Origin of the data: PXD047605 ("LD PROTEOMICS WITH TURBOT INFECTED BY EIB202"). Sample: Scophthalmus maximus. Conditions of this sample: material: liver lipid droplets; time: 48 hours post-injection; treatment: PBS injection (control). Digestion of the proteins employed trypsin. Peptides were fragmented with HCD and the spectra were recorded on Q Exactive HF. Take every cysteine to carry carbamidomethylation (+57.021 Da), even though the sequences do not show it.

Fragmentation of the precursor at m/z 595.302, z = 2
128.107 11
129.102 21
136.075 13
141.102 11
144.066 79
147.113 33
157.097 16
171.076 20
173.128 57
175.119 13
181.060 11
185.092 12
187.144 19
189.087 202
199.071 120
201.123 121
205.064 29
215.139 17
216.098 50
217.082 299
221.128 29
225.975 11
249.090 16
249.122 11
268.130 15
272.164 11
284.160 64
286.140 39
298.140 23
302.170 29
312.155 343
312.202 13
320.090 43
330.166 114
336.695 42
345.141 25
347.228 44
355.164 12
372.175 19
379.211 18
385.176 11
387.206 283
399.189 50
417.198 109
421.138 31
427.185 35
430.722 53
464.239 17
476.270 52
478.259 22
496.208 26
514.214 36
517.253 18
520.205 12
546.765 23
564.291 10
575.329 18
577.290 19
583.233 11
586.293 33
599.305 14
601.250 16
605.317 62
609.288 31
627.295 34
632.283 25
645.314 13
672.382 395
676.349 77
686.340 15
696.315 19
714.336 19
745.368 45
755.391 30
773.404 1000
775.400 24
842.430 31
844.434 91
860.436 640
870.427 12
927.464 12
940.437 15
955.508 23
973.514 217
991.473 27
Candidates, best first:
* DTLSPAEESLK (0.99)
Monoisotopic mass: 1188.5874 Da; Bonds covered: 8 of 10; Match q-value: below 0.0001; Observed mass: 1188.589 Da
Ions assigned:
129.102 → y1-H2O
147.113 → y1
157.097 → int(SP-CO)
185.092 → int(SP)
187.144 → int(TL-CO)
189.087 → a2
199.071 → b2-H2O
215.139 → int(TL)
217.082 → b2
298.140 → int(PAE)
302.170 → a3
312.155 → b3-H2O
330.166 → b3
347.228 → y3
387.206 → y7++
399.189 → b4-H2O
417.198 → b4
427.185 → int(PAEE)
430.722 → y8++
476.270 → y4
478.259 → y9-H2O++
514.214 → int(PAEES)
586.293 → precursor-H2O++
605.317 → y5
627.295 → int(PAEESL)
676.349 → y6
686.340 → a7
696.315 → b7-H2O
714.336 → b7
755.391 → y7-H2O
773.404 → y7
842.430 → y8-H2O
860.436 → y8
955.508 → y9-H2O
973.514 → y9
Looks chimeric with: VTM(ox)GDPPVGFR (2+, m/z 596.30): y1 175.119, b2 201.123, y3 379.211, b5 520.205, y5 575.329, y6 672.382, y8 844.434, y9 991.473